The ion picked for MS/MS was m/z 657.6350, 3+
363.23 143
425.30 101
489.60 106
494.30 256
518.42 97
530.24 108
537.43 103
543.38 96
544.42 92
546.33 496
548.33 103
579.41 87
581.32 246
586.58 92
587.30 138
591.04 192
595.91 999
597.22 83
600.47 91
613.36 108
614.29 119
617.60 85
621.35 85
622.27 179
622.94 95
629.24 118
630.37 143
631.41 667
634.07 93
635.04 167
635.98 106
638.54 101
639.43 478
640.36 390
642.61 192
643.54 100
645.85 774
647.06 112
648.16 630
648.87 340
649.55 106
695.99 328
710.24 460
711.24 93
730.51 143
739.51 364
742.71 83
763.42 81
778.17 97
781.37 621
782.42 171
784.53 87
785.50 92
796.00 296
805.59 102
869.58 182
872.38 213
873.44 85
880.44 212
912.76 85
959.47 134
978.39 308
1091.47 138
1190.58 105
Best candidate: QFDQQMAELVAESMESK
Confidence: secure
PTMs: none | Molecular formula: C82H131N21O31S2 | Monoisotopic mass: 1969.8761 Da | Error: +3.6 ppm | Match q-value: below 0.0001 | Neutral mass: 1969.883 Da
Assigned peaks: b10(2+) = 595.91; b11(2+) = 631.41; y7 = 781.37; b9(2+) = 546.33; y6 = 710.24; b13(2+) = 739.51; b12(2+) = 695.99; b8 = 978.39; b14-H2O(2+) = 796.00; y4 = 494.30; y5 = 581.32; y8 = 880.44; b15(2+) = 869.58; b11-H2O(2+) = 622.27; y7+i = 782.42; y3 = 363.23; b13-H2O(2+) = 730.51; b9 = 1091.47; b10 = 1190.58; b9-H2O(2+) = 537.43; y6+i = 711.24; y11(2+) = 597.22

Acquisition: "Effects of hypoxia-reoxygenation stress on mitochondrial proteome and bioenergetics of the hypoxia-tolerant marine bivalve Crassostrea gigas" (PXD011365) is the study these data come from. The sample under study is from Magallana gigas. The study asks how hypoxia-reoxygenation stress changes mitochondrial function and the mitochondrial proteome and phosphoproteome of the hypoxia-tolerant Pacific oyster. Gill mitochondria from oysters exposed to normoxia (control), 24 h hypoxia, or hypoxia followed by 1 h reoxygenation were analysed. Total mitochondrial proteome (n=3 per condition) and phosphoprotein-enriched fractions (n=5 per condition) were measured. Conditions of this sample: material: gill mitochondria; extract: phosphoprotein-enriched mitochondrial proteins. Enzyme: trypsin. Low-resolution MS/MS; allow 0.5 m/z on fragment masses.